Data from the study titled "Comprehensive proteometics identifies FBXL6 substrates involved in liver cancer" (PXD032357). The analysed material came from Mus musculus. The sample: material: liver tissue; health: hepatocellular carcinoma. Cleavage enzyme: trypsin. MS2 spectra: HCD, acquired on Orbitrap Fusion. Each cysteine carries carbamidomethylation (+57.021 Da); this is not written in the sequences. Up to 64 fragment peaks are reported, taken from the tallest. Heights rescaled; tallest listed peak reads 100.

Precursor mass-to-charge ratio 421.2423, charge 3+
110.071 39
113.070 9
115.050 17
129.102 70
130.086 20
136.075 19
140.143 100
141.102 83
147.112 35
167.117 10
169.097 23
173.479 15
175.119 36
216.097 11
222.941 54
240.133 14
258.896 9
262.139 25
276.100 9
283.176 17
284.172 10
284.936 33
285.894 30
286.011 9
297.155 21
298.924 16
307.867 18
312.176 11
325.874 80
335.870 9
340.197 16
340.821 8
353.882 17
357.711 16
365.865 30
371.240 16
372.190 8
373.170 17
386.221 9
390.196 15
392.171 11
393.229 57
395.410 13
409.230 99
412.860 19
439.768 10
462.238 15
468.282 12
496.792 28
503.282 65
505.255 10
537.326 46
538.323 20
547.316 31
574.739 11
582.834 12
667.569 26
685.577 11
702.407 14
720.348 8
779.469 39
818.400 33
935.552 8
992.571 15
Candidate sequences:
  PATGGVK[GG]KPHR	98%
Molecular formula: C54H92N20O15 | Monoisotopic mass: 1260.7051 Da | Explained intensity: 31% | Specificity: one end was not made by the enzyme | Residues whose order the peaks leave open: none
Annotated peaks:
* 110.071 = immonium H
* 141.102 = a2
* 169.097 = b2
* 175.119 = y1
* 216.097 = internal-TGG
* 312.176 = y2
* 409.230 = y3
* 439.768 = y6++
* 468.282 = y7++
* 496.792 = y8++
* 537.326 = y4
* 547.316 = y9++
* 582.834 = y10++
* 779.469 = y5
* 935.552 = y7
* 992.571 = y8